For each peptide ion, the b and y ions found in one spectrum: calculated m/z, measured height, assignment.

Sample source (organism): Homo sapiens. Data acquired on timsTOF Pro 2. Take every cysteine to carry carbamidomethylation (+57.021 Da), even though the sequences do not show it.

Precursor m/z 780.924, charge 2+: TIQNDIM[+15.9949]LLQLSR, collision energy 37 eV
    mz 262.151 abund 756 y2
    mz 375.235 abund 226 y3
    mz 503.294 abund 443 y4
    mz 572.267 abund 556 b5
    mz 616.378 abund 625 y5
    mz 729.462 abund 426 y6
    mz 832.387 abund 721 b7
    mz 876.497 abund 999 y7
    mz 945.471 abund 365 b8
    mz 989.581 abund 261 y8
    mz 1058.555 abund 348 b9
    mz 1104.608 abund 96 y9
    mz 1218.651 abund 408 y10
    mz 1346.710 abund 217 y11

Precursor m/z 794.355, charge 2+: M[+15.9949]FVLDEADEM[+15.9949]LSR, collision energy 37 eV
    mz 262.151 abund 332 y2
    mz 295.111 abund 215 b2
    mz 375.235 abund 226 y3
    mz 394.180 abund 999 b3
    mz 507.264 abund 120 b4
    mz 522.270 abund 87 y4
    mz 622.291 abund 423 b5
    mz 651.313 abund 190 y5
    mz 751.333 abund 98 b6
    mz 766.340 abund 87 y6
    mz 822.370 abund 193 b7
    mz 837.377 abund 226 y7
    mz 937.397 abund 164 b8
    mz 966.420 abund 219 y8
    mz 1081.447 abund 259 y9
    mz 1194.531 abund 179 y10
    mz 1213.475 abund 95 b10
    mz 1293.599 abund 98 y11
    mz 1413.591 abund 47 b12
    mz 1440.667 abund 157 y12

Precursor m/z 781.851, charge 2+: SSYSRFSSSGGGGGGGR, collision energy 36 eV
    mz 338.135 abund 561 b3
    mz 346.183 abund 148 y4
    mz 403.205 abund 344 y5
    mz 425.167 abund 482 b4
    mz 460.226 abund 187 y6
    mz 517.248 abund 404 y7
    mz 574.269 abund 448 y8
    mz 661.301 abund 340 y9
    mz 728.336 abund 418 b6
    mz 748.333 abund 487 y10
    mz 835.365 abund 753 y11
    mz 982.434 abund 999 y12

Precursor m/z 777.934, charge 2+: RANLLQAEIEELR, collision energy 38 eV
    mz 288.203 abund 517 y2
    mz 417.246 abund 999 y3
    mz 659.372 abund 775 y5
    mz 767.452 abund 370 b7
    mz 788.415 abund 561 y6
    mz 859.452 abund 135 y7
    mz 896.495 abund 112 b8
    mz 987.511 abund 662 y8
    mz 1100.595 abund 427 y9
    mz 1138.621 abund 314 b10
    mz 1267.664 abund 247 b11
    mz 1327.722 abund 887 y11
    mz 1380.748 abund 618 b12

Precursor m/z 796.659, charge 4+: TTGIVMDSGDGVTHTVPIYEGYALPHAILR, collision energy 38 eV
    mz 203.103 abund 802 b2
    mz 288.203 abund 557 y2
    mz 373.208 abund 606 b4
    mz 472.277 abund 459 b5
    mz 472.324 abund 516 y4
    mz 555.825 abund 901 y10^2
    mz 603.317 abund 631 b6
    mz 609.383 abund 573 y5
    mz 620.346 abund 385 y11^2
    mz 706.436 abund 999 y6
    mz 805.376 abund 393 b8
    mz 806.946 abund 688 y14^2
    mz 819.520 abund 197 y7
    mz 856.480 abund 884 y15^2
    mz 890.557 abund 901 y8
    mz 1026.057 abund 745 y18^2
    mz 1053.620 abund 328 y9
    mz 1066.004 abund 958 b21^2
    mz 1133.514 abund 434 b12
    mz 1190.126 abund 82 y22^2
    mz 1291.156 abund 369 y24^2
    mz 1402.748 abund 205 y12

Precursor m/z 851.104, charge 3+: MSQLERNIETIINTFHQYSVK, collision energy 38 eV
    mz 333.213 abund 459 y3
    mz 347.138 abund 193 b3
    mz 381.201 abund 129 y6^2
    mz 486.750 abund 359 b8^2
    mz 496.277 abund 359 y4
    mz 505.259 abund 403 y8^2
    mz 551.271 abund 415 b9^2
    mz 562.280 abund 270 y9^2
    mz 589.265 abund 234 b5
    mz 601.795 abund 999 b10^2
    mz 618.822 abund 915 y10^2
    mz 624.335 abund 334 y5
    mz 658.337 abund 346 b11^2
    mz 675.364 abund 544 y11^2
    mz 714.879 abund 415 b12^2
    mz 725.888 abund 375 y12^2
    mz 745.366 abund 153 b6
    mz 761.394 abund 314 y6
    mz 771.901 abund 278 b13^2
    mz 822.425 abund 540 b14^2
    mz 859.409 abund 125 b7
    mz 908.462 abund 113 y7
    mz 964.488 abund 173 b16^2
    mz 972.493 abund 109 b8
    mz 1009.510 abund 274 y8
    mz 1028.518 abund 753 b17^2
    mz 1101.536 abund 169 b9
    mz 1110.049 abund 346 b18^2
    mz 1123.553 abund 48 y9
    mz 1153.565 abund 210 b19^2
    mz 1167.116 abund 129 y19^2
    mz 1202.583 abund 427 b10
    mz 1203.099 abund 411 b20^2
    mz 1210.632 abund 246 y20^2
    mz 1236.637 abund 226 y10
    mz 1315.667 abund 205 b11
    mz 1428.752 abund 145 b12
    mz 1542.794 abund 125 b13
    mz 1643.842 abund 290 b14

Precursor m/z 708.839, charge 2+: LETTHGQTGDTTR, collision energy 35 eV
    mz 243.134 abund 640 b2
    mz 276.167 abund 979 y2
    mz 377.214 abund 601 y3
    mz 549.263 abund 621 y5
    mz 582.288 abund 262 b5
    mz 639.310 abund 766 b6
    mz 650.310 abund 213 y6
    mz 767.368 abund 621 b7
    mz 778.369 abund 824 y7
    mz 835.390 abund 999 y8
    mz 868.416 abund 630 b8
    mz 972.449 abund 514 y9
    mz 1073.497 abund 475 y10
    mz 1174.545 abund 437 y11